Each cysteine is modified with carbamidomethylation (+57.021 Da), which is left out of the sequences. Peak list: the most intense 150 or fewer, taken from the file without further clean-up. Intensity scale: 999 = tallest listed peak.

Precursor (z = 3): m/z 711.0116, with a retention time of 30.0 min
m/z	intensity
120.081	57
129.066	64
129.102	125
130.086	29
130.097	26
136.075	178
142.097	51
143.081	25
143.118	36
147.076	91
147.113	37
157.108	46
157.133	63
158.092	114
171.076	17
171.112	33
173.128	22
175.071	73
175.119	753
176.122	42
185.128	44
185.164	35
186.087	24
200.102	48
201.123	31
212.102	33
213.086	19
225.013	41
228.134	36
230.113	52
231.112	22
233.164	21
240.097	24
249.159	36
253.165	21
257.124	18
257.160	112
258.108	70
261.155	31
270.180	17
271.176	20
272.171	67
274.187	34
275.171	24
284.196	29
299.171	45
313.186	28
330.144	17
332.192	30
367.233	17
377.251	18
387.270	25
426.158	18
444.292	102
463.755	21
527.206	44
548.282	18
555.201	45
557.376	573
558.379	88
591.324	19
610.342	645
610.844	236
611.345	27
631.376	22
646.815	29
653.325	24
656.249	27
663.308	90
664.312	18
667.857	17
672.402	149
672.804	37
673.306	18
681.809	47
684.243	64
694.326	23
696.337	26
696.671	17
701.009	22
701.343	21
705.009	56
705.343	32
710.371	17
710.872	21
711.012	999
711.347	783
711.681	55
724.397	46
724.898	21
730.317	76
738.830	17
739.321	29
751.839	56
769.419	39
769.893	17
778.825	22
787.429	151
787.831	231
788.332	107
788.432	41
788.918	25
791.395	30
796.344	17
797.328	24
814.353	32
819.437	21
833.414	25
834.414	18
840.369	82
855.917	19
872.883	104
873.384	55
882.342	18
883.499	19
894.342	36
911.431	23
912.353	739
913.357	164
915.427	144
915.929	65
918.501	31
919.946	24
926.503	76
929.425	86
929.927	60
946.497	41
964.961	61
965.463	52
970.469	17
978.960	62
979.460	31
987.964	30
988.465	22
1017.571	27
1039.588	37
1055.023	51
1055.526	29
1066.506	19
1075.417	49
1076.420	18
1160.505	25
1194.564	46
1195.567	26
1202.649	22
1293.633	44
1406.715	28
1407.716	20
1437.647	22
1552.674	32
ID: SSTQEELDYLRDDLGLVR and a sodium ion in place of a proton (+21.982 Da), position not fixed by the fragments (highly likely)
Measured neutral mass: 2130.013 Da
Labelled peaks: 136.075 immonium Y; 143.118 LG-CO internal; 147.076 a2; 157.108 y1-H2O; 158.092 y1-NH3; 171.112 LG internal; 175.071 b2; 175.119 y1; 176.122 y1 isotope; 212.102 TQ-H2O internal; 230.113 TQ internal; 257.160 y2-NH3; 258.108 b3-H2O; 270.180 GLV internal; 274.187 y2; 284.196 LGL internal; 387.270 y3; 444.292 y4; 463.755 y8-NH3^2; 527.206 a5; 548.282 DYLR internal; 555.201 b5; 557.376 y5; 558.379 y5 isotope; 610.342 y10^2; 610.844 y10^2 isotope; 611.345 y10^2 2nd isotope; 656.249 a6; 667.857 y11^2; 672.402 y6; 672.804 b11^2; 673.306 b11^2 isotope; 684.243 b6; 705.009 parent-H2O^3; 705.343 parent-H2O^3 isotope; 711.012 parent^3; 711.347 parent^3 isotope; 711.681 parent^3 2nd isotope; 724.397 y12^2; 724.898 y12^2 isotope; 730.317 b12^2; 769.419 y7-H2O; 778.825 b13-H2O^2; 787.429 y7; 787.831 b13^2; 788.332 b13^2 isotope; 788.432 y7 isotope; 788.918 y13^2; 797.328 b7; 855.917 y14-NH3^2; 872.883 b15^2; 873.384 b15^2 isotope; 894.342 b8-H2O; 912.353 b8; 913.357 b8 isotope; 919.946 y15-NH3^2; 926.503 y8-NH3; 929.425 b16^2; 929.927 b16^2 isotope; 970.469 y16-NH3^2; 978.960 b17^2; 979.460 b17^2 isotope; 1039.588 y9-NH3; 1075.417 b9; 1076.420 b9 isotope; 1202.649 y10-NH3

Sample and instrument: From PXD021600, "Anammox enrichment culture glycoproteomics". The study covers Candidatus Kuenenia stuttgartensis and Candidatus Brocadia sapporoensis. Proteins were digested with trypsin. Instrument = Q Exactive; fragmentation = HCD.